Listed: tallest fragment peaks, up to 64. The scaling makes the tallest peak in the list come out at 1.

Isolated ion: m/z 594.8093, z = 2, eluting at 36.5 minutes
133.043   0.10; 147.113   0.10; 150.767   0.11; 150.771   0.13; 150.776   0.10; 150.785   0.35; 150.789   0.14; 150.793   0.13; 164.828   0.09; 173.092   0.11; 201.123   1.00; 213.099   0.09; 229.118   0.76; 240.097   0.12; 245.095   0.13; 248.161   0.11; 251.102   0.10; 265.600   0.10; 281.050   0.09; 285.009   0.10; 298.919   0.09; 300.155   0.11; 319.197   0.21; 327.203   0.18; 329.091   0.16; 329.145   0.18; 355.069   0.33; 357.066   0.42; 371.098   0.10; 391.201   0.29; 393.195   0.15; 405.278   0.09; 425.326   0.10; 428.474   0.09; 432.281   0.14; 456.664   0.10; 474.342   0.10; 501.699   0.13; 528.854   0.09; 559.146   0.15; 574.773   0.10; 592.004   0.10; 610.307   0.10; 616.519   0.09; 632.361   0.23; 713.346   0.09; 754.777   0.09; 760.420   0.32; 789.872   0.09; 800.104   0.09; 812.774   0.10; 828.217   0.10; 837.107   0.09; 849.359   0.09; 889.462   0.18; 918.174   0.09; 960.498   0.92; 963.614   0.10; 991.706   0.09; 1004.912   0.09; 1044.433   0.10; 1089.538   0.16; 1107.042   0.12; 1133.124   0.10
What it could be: {"VEAEQAELATK": 0.99}
Modifications: none | Chemical formula: C50H85N13O20 | Theoretical neutral mass: 1187.6034 Da | Intensity explained: 41% | Bond coverage: 9 of 10 | Protein match: Uncharacterized protein (CHLRE_10g428050v5, A0A2K3D9M9) | Species: Chlamydomonas reinhardtii | Residues the ladder does not order: A6-E7
Peak identities: 147.113 y1 | 248.161 y2 | 319.197 y3 | 432.281 y4 | 632.361 y6 | 760.420 y7 | 889.462 y8 | 960.498 y9 | 1089.538 y10 | 229.118 b2 | 300.155 b3 | 201.123 a2 | 329.145 internal AEQ

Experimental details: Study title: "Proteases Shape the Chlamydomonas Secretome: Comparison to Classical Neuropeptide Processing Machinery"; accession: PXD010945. Derived from Chlamydomonas reinhardtii. Experimental condition: material: soluble secretome of mating gametes; extract: SDS-PAGE gel slice, tryptic digest. Peptides were generated by digestion with trypsin. Spectra from Orbitrap Fusion.